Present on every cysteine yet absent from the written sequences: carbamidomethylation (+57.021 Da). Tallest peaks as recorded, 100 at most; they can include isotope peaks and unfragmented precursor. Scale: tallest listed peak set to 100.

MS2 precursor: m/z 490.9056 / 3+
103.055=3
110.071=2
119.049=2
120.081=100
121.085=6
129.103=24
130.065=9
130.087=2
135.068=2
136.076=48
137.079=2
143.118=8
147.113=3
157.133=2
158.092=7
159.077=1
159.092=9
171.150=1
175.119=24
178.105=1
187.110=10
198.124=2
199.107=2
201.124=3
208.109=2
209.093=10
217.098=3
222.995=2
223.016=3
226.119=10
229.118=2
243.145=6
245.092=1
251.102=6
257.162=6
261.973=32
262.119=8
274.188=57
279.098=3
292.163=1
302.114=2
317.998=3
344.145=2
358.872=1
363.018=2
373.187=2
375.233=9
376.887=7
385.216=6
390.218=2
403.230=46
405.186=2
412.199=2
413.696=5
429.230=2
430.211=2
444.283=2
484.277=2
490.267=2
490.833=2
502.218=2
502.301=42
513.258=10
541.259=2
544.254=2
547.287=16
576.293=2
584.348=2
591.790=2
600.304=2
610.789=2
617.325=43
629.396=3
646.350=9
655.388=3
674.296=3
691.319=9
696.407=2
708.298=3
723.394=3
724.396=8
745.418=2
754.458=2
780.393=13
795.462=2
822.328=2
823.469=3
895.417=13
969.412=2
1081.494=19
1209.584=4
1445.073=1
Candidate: FNKWDYDVEVR
Estimated confidence: confident, 99%
Theoretical neutral mass: 1469.6939 Da; Explained intensity: 66%; Bond coverage: 9 of 10; Protein match: Small ribosomal subunit protein uS7 domain-containing protein (BJF96_g4086, A0A2J8ECA0); Observed mass: 1469.695 Da; Specificity: one end was not made by the enzyme; Stretches of unproven order: F1-N2
Annotated peaks:
120.081	imm(F)
121.085	imm(F) 13C
136.076	imm(Y)
137.079	imm(Y) 13C
158.092	y1-NH3
159.092	imm(W)
175.119	y1
201.124	int VE-CO
229.118	int VE
243.145	int NK
245.092	b2-NH3
251.102	int DY-CO
257.162	y2-NH3
262.119	b2
274.188	y2
279.098	int DY
302.114	int WD
344.145	int DVE
373.187	b3-NH3
385.216	y3-H2O
390.218	b3
403.230	y3
430.211	int KWD
502.301	y4
541.259	y8++
544.254	int NKWD
576.293	b4
600.304	y5-NH3
617.325	y5
674.296	b5-NH3
691.319	b5
780.393	y6
895.417	y7
969.412	b7
1081.494	y8
1209.584	y9

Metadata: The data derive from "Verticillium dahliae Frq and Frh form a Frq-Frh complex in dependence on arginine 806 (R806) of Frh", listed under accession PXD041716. Organism: Verticillium dahliae JR2. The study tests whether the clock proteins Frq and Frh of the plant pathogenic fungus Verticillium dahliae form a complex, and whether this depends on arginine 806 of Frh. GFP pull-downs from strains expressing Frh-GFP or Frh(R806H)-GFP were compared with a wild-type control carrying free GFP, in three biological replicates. Recorded for this sample: strain: JR2; material: mycelium; medium: simulated xylem medium; time: 2 days; extract: GFP pull-down eluate. Enzymatic digestion was performed using trypsin. Mass spectrometer used: Q Exactive HF. These are deconvoluted peaks, so an ion of higher charge, the precursor included, can appear at its 1+ m/z.